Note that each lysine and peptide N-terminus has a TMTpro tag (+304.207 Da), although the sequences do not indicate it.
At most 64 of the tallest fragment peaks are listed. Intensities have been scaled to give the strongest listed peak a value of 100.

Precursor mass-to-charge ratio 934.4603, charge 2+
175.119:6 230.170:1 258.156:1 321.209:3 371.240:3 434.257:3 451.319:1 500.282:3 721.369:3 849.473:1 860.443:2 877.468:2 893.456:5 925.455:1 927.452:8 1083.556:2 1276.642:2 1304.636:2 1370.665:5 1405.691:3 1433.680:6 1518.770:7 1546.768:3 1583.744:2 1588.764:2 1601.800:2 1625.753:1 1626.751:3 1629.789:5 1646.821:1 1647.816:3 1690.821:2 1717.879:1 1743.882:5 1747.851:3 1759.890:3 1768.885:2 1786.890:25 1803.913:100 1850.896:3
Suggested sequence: ETGERPSNEEIM[Oxidation]R (prob. 0.90)
PTMs: oxidation on M12 | Molecular formula: C69[13C]7H127N21[15N]2O29S | Calculated mass: 1866.9066 Da | Bonds covered: 7 of 12 | Protein's organism: Mus musculus | Observed mass: 1866.906 Da
Peak assignments: y1 (175.119) | y2-CH4SO (258.156) | y3-CH4SO (371.240) | b1 (434.257) | y4-CH4SO (500.282) | b4 (721.369) | a5 (849.473) | b5-NH3 (860.443) | b5 (877.468) | precursor-H2O^2 (925.455) | y8-CH4SO (927.452) | y9-CH4SO (1083.556) | a9 (1276.642) | b9 (1304.636) | y12-CH4SO (1370.665) | a10 (1405.691) | b10 (1433.680) | a11 (1518.770) | b11 (1546.768)

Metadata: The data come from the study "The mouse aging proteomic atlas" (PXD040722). Species sampled: Mus musculus. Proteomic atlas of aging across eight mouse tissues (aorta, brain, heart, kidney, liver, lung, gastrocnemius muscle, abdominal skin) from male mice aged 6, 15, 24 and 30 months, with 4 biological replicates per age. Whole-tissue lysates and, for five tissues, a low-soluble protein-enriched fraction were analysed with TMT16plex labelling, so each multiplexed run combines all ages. Sample conditions: strain: C57BL/6J; genotype: wild type; mixed in run: ages 6, 15, 24 and 30 months. The digesting enzyme was trypsin. These spectra were measured on Orbitrap Fusion Lumos.